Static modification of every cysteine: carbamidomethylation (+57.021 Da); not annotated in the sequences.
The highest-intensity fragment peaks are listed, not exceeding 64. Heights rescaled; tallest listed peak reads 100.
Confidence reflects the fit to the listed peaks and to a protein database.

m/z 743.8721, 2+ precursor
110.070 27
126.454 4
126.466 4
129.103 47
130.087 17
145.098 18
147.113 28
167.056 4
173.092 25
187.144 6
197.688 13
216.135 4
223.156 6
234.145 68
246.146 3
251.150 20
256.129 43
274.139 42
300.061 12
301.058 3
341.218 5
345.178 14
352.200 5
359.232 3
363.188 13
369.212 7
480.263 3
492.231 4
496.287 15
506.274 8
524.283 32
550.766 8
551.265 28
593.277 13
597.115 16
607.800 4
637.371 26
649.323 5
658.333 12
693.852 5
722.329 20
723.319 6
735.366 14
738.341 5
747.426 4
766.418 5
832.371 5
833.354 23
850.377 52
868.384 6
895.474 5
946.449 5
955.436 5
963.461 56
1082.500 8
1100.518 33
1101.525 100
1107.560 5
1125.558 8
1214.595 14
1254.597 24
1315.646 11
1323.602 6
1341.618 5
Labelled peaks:
mz,ion
147.113,y1
234.145,y2
363.188,y3
492.231,y4
593.277,y5
722.329,y6
850.377,y7
963.461,y8
1100.518,y9
550.766,y9^2
173.092,b2
274.139,b3
524.283,b5
637.371,b6
129.103,y1-18
130.087,y1-17
216.135,y2-18
345.178,y3-18
832.371,y7-18
833.354,y7-17
1082.500,y9-18
649.323,y11-17^2
256.129,b3-18
369.212,b4-18
506.274,b5-18
1323.602,b12-17
145.098,a2
246.146,a3
496.287,a5
735.366,precursor-17^2
223.156,IH-28 internal
251.150,IH internal
352.200,TIH internal
110.070,H immonium
Peptide candidates: {"TATIHIQETEESK": "99%"}
Mods: none; Molecular formula: C62H103N17O25; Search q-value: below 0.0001; From protein: Zn(2)-C6 fungal-type domain-containing protein (SMACR_02170, A0A8S8ZYR0); Position in protein: 328-340; Species: Sordaria macrospora; Neutral mass: 1485.730 Da; Order not shown by the fragments: T1-A2

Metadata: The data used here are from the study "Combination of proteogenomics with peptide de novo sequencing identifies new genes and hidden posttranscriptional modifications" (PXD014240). Sample organism: Sordaria macrospora. Experimental condition: strain: R19027 (wild type); genotype: wild type; genome: PRJNA391581; material: mycelium; time: 7 days; medium: BMM liquid medium; method: trypsin digestion, pH 8. Proteins were proteolysed with trypsin.